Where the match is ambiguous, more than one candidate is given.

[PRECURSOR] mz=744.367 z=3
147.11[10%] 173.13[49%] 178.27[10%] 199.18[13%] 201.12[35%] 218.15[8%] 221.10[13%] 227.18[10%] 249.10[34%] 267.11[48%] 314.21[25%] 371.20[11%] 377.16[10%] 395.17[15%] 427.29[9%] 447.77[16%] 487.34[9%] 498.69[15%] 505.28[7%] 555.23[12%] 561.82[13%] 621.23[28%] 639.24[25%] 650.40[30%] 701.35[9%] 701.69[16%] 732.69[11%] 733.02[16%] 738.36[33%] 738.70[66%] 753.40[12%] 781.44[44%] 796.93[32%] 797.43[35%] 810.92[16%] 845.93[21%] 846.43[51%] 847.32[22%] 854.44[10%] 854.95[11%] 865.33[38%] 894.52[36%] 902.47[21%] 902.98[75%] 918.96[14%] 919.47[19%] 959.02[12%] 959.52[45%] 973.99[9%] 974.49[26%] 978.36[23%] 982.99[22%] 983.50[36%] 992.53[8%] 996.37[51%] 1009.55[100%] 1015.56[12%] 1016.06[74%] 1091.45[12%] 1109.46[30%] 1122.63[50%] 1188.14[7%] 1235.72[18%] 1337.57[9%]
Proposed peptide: EHQEDPEMLIDLMYRIAK, probability 99%
Calculated monoisotopic mass: 2230.0762 Da
Backbone bonds with an ion: 15 of 17
Peak identities:
147.11[10%][y1] 173.13[49%][?] 178.27[10%][?] 199.18[13%][int LI-CO] 201.12[35%][y2-NH3] 218.15[8%][y2] 221.10[13%][?] 227.18[10%][int LI] 249.10[34%][b2-H2O] 267.11[48%][b2] 314.21[25%][y3-NH3] 371.20[11%][?] 377.16[10%][b3-H2O] 395.17[15%][b3] 427.29[9%][?] 447.77[16%][y7++] 487.34[9%][y4] 498.69[15%][b8++] 505.28[7%][y8++] 555.23[12%][b9++] 561.82[13%][y9++] 621.23[28%][b5-H2O] 639.24[25%][b5] 650.40[30%][y5] 701.35[9%][y17+++] 701.69[16%][y17+++ isotope] 732.69[11%][?] 733.02[16%][?] 738.36[33%][parent-H2O+++] 738.70[66%][parent-NH3+++] 753.40[12%][?] 781.44[44%][y6] 796.93[32%][y13++] 797.43[35%][y13++ isotope] 810.92[16%][?] 845.93[21%][y14-NH3++] 846.43[51%][?] 847.32[22%][b7-H2O] 854.44[10%][y14++] 854.95[11%][y14++ isotope] 865.33[38%][b7] 894.52[36%][y7] 902.47[21%][?] 902.98[75%][?] 918.96[14%][y15++] 919.47[19%][y15++ isotope] 959.02[12%][?] 959.52[45%][?] 973.99[9%][y16-H2O++] 974.49[26%][y16-NH3++] 978.36[23%][b8-H2O] 982.99[22%][y16++] 983.50[36%][y16++ isotope] 992.53[8%][y8-NH3] 996.37[51%][b8] 1009.55[100%][y8] 1015.56[12%][?] 1016.06[74%][?] 1091.45[12%][b9-H2O] 1109.46[30%][b9] 1122.63[50%][y9] 1188.14[7%][?] 1235.72[18%][y10] 1337.57[9%][b11]

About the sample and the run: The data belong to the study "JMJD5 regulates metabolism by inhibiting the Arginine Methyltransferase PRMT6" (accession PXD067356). Organisms in this study: Homo sapiens and Mus musculus. Conditions of this sample: genotype: JMJD5 catalytically dead mutant. Protein cleavage by trypsin. Setup: Orbitrap Fusion Lumos, HCD.